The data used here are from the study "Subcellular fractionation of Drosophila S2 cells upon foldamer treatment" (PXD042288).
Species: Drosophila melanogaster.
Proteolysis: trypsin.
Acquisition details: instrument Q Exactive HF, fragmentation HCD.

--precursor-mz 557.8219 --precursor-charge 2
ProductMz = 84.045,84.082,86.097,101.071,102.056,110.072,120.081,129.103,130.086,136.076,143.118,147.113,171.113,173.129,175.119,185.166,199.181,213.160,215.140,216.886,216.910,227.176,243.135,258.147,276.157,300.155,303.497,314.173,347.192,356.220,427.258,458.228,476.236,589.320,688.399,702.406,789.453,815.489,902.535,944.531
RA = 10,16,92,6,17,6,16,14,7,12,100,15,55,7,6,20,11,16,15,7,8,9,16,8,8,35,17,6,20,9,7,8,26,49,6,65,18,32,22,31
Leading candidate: GLEILLEAEK
Match probability: 0.99
Alternative assignments: -
Modified residues: none; Calculated mass: 1113.6281 Da; Error: +1.0 ppm; Bond coverage: 8 of 9; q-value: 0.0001; From protein: KIF-binding protein (CG14043, Q9VMX1); Protein's organism: Drosophila melanogaster; Neutral mass: 1113.629 Da
Fragment matches: 84.045 is imm(E-H2O); 84.082 is imm(K-NH3); 86.097 is imm(L/I); 102.056 is imm(E); 129.103 is y1-H2O; 130.086 is y1-NH3; 143.118 is a2; 147.113 is y1; 171.113 is b2; 199.181 is IL-CO internal; 215.140 is LE-CO internal; 227.176 is IL internal; 243.135 is LE internal; 258.147 is y2-H2O; 276.157 is y2; 300.155 is b3; 314.173 is LEA internal; 347.192 is y3; 356.220 is LEI internal; 427.258 is LLEA internal; 458.228 is y4-H2O; 476.236 is y4; 589.320 is y5; 702.406 is y6; 815.489 is y7; 944.531 is y8